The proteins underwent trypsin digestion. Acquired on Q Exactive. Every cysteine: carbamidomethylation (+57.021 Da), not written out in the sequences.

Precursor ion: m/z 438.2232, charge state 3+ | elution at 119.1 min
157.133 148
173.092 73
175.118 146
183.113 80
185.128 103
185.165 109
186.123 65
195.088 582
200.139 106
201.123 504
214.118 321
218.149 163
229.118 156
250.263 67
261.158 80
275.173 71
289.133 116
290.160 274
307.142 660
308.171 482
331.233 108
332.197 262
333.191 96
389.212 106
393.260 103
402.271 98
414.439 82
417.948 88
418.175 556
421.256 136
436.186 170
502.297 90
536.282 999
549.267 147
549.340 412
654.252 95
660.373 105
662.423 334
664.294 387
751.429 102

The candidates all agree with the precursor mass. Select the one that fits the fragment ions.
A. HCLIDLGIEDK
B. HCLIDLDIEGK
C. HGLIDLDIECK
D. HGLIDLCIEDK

Select C (HGLIDLDIECK). Ion types: b and y; matched: 0 for A, 0 for B, 8 for C and 5 for D.

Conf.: 99%
Fragment matches: 307.142 is y2 +CK | 436.186 is y3 +E | 549.267 is y4 +I | 664.294 is y5 +D | 195.088 is b2 +HG | 308.171 is b3 +L | 421.256 is b4 +I | 536.282 is b5 +D | 289.133 is y2-H2O | 418.175 is y3-H2O | 290.160 is b3-H2O | 393.260 is a4 | 201.123 is int(ID-CO) | 229.118 is int(ID)